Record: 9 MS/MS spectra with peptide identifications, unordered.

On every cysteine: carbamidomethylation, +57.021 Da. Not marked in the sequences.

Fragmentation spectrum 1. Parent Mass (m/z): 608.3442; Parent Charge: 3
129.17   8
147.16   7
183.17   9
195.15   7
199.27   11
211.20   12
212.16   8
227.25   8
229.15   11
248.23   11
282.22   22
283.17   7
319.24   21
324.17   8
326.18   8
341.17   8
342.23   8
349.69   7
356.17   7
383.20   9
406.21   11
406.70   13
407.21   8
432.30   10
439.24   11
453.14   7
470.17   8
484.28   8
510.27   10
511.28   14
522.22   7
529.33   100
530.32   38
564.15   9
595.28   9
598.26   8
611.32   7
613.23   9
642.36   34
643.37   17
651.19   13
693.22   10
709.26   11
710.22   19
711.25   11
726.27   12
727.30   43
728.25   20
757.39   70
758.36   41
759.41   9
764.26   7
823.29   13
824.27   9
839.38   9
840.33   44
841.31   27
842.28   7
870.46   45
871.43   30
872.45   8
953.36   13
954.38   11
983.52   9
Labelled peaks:
147.16  y1
248.23  y2
319.24  y3
432.30  y4
529.33  y5
642.36  y6
757.39  y7
870.46  y8
983.52  y9
613.23  y11++
341.17  b3
470.17  b4
598.26  b5
727.30  b6
840.33  b7
953.36  b8
839.38  b15++
511.28  y5-H2O
195.15  b2-NH3
324.17  b3-NH3
453.14  b4-NH3
709.26  b6-H2O
710.22  b6-NH3
823.29  b7-NH3
530.32  y5 M+1
643.37  y6 M+1
711.25  b6-NH3 M+1
728.25  b6 M+1
758.36  y7 M+1
824.27  b7-NH3 M+1
841.31  b7 M+1
871.43  y8 M+1
Candidate sequences:
  NPEEKEIIIDLPLATK, probability 99%
Share of listed intensity explained: 70%
Backbone bonds with an ion: 13 of 15
Protein's organism: Trichodesmium erythraeum
Observed mass: 1822.011 Da

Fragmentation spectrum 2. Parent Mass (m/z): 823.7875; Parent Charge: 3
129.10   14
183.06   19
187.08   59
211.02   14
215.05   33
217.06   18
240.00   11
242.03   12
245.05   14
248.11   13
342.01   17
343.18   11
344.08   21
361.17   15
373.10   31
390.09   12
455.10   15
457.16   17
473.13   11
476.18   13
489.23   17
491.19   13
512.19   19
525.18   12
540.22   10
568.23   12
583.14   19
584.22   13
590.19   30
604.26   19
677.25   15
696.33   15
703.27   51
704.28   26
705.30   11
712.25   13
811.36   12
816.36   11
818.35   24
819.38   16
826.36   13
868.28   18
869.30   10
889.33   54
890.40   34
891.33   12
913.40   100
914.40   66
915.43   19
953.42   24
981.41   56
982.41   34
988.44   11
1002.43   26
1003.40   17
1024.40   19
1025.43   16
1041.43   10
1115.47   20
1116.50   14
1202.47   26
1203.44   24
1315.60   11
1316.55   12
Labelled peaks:
476.18  y4
590.19  y5
703.27  y6
816.36  y7
913.40  y8
457.16  y8++
215.05  b2
344.08  b3
491.19  b4
604.26  b5
1202.47  b10
1315.60  b11
473.13  b4-H2O
988.44  b17-H2O++
187.08  a2
1041.43  y9 or b18++
704.28  y6 M+1
914.40  y8 M+1
1203.44  b10 M+1
Candidate sequences:
  TLEFLEKPDEILQPILNSLEK, probability 99%
Share of listed intensity explained: 40%
Backbone bonds with an ion: 11 of 20
Protein's organism: Trichodesmium erythraeum
Observed mass: 2468.341 Da

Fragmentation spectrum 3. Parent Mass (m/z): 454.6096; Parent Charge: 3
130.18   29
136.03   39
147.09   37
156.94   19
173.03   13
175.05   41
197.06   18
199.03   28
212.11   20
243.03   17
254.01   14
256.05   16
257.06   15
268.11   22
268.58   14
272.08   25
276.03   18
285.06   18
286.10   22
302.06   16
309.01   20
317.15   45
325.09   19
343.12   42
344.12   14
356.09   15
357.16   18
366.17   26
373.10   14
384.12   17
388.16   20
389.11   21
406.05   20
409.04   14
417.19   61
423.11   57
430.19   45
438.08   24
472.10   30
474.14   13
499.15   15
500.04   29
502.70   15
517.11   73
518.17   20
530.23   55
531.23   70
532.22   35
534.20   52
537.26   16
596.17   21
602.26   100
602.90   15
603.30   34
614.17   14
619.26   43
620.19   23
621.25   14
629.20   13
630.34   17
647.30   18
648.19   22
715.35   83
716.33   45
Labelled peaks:
147.09  y1
317.15  y3
430.19  y4
531.23  y5
602.26  y6
302.06  y6++
715.35  y7
406.05  b3
534.20  b4
647.30  b5
243.03  y2-NH3
389.11  b3-NH3
517.11  b4-NH3
629.20  b5-H2O
136.03  Y immonium
518.17  b4-NH3 M+1
716.33  y7 M+1
Candidate sequences:
  KYNQILATLGIK, probability 99%
Share of listed intensity explained: 39%
Backbone bonds with an ion: 8 of 11
Protein's organism: Trichodesmium erythraeum
Observed mass: 1360.807 Da

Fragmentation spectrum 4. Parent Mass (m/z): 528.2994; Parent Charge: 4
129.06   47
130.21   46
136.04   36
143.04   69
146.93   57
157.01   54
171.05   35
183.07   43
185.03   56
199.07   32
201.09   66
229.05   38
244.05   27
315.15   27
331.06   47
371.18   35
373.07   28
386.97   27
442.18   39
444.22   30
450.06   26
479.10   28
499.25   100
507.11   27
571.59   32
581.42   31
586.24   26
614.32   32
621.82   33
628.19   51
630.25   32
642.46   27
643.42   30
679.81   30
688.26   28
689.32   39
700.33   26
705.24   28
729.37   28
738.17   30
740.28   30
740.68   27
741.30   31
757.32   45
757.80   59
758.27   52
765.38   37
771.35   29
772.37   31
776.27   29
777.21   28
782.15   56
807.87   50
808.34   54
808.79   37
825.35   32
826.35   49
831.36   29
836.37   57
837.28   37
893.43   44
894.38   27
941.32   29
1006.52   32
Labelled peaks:
146.93  y1
499.25  y4
836.37  y7
893.43  y8
1006.52  y9
621.82  y11++
679.81  y12++
729.37  y13++
757.80  y14++
808.34  y15++
171.05  b2
143.04  a2
837.28  y7 M+1
894.38  y8 M+1
Candidate sequences:
  LGIDPTGVDVHLGHSIPVRK, probability 99%
Share of listed intensity explained: 27%
Backbone bonds with an ion: 11 of 19
Protein's organism: Trichodesmium erythraeum
Observed mass: 2109.168 Da

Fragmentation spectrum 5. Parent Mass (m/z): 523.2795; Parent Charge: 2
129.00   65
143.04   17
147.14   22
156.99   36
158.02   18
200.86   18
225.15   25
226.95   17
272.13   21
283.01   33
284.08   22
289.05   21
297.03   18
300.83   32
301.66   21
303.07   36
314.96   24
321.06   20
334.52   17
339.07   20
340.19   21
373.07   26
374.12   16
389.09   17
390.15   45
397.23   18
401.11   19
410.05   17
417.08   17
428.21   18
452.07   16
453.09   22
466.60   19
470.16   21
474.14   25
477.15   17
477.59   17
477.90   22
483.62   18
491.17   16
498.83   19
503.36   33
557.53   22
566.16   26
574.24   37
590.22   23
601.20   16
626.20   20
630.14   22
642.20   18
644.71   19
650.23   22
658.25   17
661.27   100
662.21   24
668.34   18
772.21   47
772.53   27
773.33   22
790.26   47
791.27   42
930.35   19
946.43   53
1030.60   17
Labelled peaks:
147.14  y1
390.15  y3
503.36  y4
574.24  y5
661.27  y6
790.26  y7
946.43  y9
156.99  b2
373.07  y3-NH3
129.00  a2
662.21  y6 M+1
Candidate sequences:
  VGVESALQDK, probability 99%
Share of listed intensity explained: 30%
Backbone bonds with an ion: 8 of 9
Protein's organism: Trichodesmium erythraeum
Observed mass: 1044.544 Da

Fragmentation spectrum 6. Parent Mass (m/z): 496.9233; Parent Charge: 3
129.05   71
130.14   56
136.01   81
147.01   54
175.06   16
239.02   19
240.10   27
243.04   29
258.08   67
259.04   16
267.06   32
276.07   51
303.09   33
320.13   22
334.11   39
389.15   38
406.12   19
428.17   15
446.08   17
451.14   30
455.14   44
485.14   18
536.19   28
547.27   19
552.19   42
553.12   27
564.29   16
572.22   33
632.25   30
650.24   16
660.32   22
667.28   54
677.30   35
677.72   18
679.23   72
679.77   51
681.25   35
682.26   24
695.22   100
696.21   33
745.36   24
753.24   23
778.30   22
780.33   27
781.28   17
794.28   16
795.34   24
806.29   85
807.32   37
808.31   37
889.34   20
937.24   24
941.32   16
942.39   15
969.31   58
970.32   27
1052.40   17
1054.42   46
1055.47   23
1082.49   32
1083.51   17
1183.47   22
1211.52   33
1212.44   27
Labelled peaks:
147.01  y1
276.07  y2
389.15  y3
552.19  y4
681.25  y5
794.28  y6
941.32  y7
679.23  y10++
451.14  b3
695.22  b5
937.24  b7
129.05  y1-H2O
267.06  a2
136.01  Y immonium
696.21  b5 M+1
Candidate sequences:
  MYRPFLEYLEK, probability 99%
Share of listed intensity explained: 32%
Backbone bonds with an ion: 9 of 10
Protein's organism: Trichodesmium erythraeum
Observed mass: 1487.748 Da

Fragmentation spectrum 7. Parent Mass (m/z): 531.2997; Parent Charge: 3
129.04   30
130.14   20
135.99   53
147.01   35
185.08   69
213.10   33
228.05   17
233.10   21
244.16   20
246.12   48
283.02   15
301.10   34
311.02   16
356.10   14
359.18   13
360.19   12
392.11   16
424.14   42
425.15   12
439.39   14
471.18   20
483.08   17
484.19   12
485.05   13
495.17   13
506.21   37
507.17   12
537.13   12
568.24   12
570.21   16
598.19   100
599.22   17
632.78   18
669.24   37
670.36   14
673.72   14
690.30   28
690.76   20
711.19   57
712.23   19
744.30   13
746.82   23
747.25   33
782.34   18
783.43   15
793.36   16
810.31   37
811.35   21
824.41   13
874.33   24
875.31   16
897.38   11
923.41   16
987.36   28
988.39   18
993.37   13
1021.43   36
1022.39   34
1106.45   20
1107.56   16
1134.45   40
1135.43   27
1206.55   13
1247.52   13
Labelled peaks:
147.01  y1
246.12  y2
359.18  y3
506.21  y4
669.24  y5
782.34  y6
392.11  y6++
897.38  y7
632.78  y10++
690.30  y11++
747.25  y12++
213.10  b2
598.19  b5
810.31  b7
923.41  b8
673.72  b11++
129.04  y1-H2O
228.05  y2-H2O
185.08  a2
570.21  a5
135.99  Y immonium
507.17  y4 M+1
599.22  b5 M+1
670.36  y5 M+1
811.35  b7 M+1
Candidate sequences:
  VLDRNPDLYFIVK, probability 99%
Share of listed intensity explained: 48%
Backbone bonds with an ion: 11 of 12
Protein's organism: Trichodesmium erythraeum
Observed mass: 1590.877 Da

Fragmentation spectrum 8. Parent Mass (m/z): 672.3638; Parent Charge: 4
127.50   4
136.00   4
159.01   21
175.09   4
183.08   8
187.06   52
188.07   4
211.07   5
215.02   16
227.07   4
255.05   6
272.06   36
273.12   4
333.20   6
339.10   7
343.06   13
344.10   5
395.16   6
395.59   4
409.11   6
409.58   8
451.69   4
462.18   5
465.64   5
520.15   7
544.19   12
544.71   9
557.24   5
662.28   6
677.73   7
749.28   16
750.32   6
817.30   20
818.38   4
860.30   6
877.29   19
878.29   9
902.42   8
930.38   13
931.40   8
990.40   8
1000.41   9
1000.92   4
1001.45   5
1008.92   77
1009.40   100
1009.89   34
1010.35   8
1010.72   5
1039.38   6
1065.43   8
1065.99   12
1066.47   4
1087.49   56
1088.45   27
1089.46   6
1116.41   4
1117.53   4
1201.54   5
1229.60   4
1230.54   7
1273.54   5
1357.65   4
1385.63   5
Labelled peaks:
175.09  y1
333.20  y3
462.18  y4
662.28  y6
749.28  y7
877.29  y8
990.40  y9
1087.49  y10
544.19  y10++
1009.40  y18++
1065.99  y19++
215.02  b2
272.06  b3
187.06  a2
343.06  a4
1000.41  y18-NH3++ or y18-H2O++
159.01  W immonium
750.32  y7 M+1
878.29  y8 M+1
1088.45  y10 M+1
Candidate sequences:
  DVGVWLPSLRPEHIPLQSSLESAR, probability 99%
Share of listed intensity explained: 54%
Backbone bonds with an ion: 12 of 23
Protein's organism: Trichodesmium erythraeum
Observed mass: 2685.426 Da

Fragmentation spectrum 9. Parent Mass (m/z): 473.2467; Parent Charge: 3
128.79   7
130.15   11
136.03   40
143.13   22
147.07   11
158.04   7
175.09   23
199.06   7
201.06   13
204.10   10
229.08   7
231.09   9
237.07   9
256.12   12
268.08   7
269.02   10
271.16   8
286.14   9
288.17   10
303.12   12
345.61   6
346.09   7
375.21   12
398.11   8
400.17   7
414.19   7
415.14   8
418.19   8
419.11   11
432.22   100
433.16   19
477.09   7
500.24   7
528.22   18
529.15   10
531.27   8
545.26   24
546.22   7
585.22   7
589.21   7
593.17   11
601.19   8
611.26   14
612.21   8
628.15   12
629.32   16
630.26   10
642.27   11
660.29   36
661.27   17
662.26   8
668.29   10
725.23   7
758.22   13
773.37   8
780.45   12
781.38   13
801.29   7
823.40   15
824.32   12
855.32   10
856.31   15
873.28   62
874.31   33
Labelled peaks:
175.09  y1
288.17  y2
375.21  y3
432.22  y4
545.26  y5
660.29  y6
286.14  b2
528.22  b4
629.32  b5
758.22  b6
873.28  b7
158.04  y1-NH3
271.16  y2-NH3
414.19  y4-H2O
415.14  y4-NH3
642.27  y6-H2O
268.08  b2-H2O
269.02  b2-NH3
611.26  b5-H2O
855.32  b7-H2O
500.24  a4
433.16  y4 M+1
546.22  y5 M+1
661.27  y6 M+1
874.31  b7 M+1
Candidate sequences:
  ERLETEDLGSLR, probability 99%
Share of listed intensity explained: 54%
Backbone bonds with an ion: 9 of 11
Protein's organism: Trichodesmium erythraeum
Observed mass: 1416.718 Da

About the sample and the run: Taxon: Trichodesmium erythraeum IMS101. The sample: strain: IMS101. Protease: trypsin. Measured on Orbitrap Fusion. Fragments were measured at unit resolution, so match them within 0.5 m/z.